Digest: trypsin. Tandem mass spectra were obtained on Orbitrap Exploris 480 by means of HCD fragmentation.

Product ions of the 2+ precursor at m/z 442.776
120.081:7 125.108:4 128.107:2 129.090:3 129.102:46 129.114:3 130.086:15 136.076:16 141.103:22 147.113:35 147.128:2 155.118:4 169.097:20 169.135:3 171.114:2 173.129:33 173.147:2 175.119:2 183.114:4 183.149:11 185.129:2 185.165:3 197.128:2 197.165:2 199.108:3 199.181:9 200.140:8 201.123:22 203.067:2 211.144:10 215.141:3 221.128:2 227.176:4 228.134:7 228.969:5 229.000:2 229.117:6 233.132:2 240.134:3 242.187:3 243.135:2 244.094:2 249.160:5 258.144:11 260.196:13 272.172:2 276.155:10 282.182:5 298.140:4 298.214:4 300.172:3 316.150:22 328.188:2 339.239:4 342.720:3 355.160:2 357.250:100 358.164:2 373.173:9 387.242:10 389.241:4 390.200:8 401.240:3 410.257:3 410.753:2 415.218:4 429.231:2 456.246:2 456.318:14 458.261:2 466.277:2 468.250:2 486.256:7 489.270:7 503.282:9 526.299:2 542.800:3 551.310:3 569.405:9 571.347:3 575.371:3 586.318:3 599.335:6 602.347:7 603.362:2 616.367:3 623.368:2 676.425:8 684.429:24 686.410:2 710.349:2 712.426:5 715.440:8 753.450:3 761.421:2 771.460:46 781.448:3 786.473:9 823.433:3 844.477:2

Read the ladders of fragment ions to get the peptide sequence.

The precursor ion (m/z 442.776, charge 2+) has a neutral mass of 883.537 Da.

y ions read from the C-terminal end; the starting point is water plus a proton (19.018):
y1 147.113: +128.095 = K
y2 260.196: +113.083 = L/I
y3 357.250: +97.054 = P
y4 456.318: +99.068 = V
y5 569.405: +113.087 = L/I
y6 684.429: +115.024 = D
y7 771.460: +87.031 = S
MH+ - last y ion: 113.08 = L/I

From the N-terminus, the b series, with one proton (1.007) as its origin:
b2 201.123: +200.116 = perhaps L/I + S, or T + V (order unknown)
b3 316.150: +115.027 = D
b4 429.231: +113.081 = L/I

The sequence assigned to this spectrum is LSDIVPLK, and its computed mass is 883.538 Da. The steps do not tell L from I, so the letters chosen there are not shown by the ladders.

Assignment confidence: 0.99
Peak annotations:
y1-H2O 129.102
y1-NH3 130.086
y1 147.113
internal VP-CO 169.135
a2 173.129
b2-H2O 183.114
internal PL-CO 183.149
internal VP 197.128
b2 201.123
internal SD 203.067
internal PL 211.144
internal DI 229.117
y2-H2O 242.187
y2 260.196
b3-H2O 298.140
b3 316.150
internal DIV 328.188
y3-H2O 339.239
y6^2 342.720
y3 357.250
a4 401.240
internal SDIV 415.218
b4 429.231
y4 456.318
y5 569.405
y6 684.429
y7-H2O 753.450
y7 771.460